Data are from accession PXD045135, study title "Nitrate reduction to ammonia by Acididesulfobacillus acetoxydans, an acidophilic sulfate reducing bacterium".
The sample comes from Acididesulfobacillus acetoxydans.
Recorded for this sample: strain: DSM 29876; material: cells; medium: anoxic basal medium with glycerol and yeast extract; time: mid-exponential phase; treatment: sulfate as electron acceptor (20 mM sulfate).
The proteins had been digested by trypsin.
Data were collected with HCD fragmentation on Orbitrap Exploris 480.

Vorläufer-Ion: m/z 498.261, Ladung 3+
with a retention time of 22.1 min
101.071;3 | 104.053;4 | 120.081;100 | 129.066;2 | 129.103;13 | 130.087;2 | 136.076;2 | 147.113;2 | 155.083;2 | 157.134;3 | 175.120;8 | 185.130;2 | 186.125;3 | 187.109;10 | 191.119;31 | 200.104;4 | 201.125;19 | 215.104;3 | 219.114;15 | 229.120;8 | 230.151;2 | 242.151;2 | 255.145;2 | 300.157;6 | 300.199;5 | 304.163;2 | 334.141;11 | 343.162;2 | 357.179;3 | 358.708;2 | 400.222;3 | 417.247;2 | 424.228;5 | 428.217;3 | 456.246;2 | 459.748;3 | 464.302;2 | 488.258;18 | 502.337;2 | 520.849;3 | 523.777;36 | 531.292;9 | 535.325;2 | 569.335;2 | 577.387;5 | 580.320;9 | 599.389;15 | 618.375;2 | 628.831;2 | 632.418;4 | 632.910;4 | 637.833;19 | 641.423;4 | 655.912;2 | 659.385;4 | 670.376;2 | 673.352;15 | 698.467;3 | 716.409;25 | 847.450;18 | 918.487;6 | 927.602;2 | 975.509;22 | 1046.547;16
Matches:
- FADIAGAMGKNIER (prob. 0.99)
Chemical formula: C64H105N19O20S | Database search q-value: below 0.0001 | From protein: 1,3-propanediol dehydrogenase (DEACI_0773, A0A8S0VVU0) | Residues: 304-317 | Protein's organism: Acididesulfobacillus acetoxydans | Neutral mass: 1491.761 Da | Residues the ladder does not order: none
Labelled peaks: 101.071 is internal-AG-CO; 104.053 is imm M; 120.081 is imm F; 129.066 is internal-AG; 157.134 is internal-IA-CO; 175.120 is y1; 185.130 is internal-IA; 186.125 is internal-GK; 191.119 is a2; 200.104 is internal-AGA; 201.125 is internal-DI-CO; 219.114 is b2; 229.120 is internal-DI; 242.151 is internal-IAG; 300.157 is internal-ADI; 304.163 is y2; 334.141 is b3; 357.179 is internal-NIE; 358.708 is y6(2+); 400.222 is y3-NH3; 417.247 is y3; 424.228 is y7(2+); 459.748 is y8(2+); 488.258 is y9(2+); 523.777 is y10(2+); 531.292 is y4; 580.320 is y11(2+); 628.831 is y12-H2O(2+); 637.833 is y12(2+); 659.385 is y5; 673.352 is y13(2+); 716.409 is y6; 847.450 is y7; 918.487 is y8; 975.509 is y9; 1046.547 is y10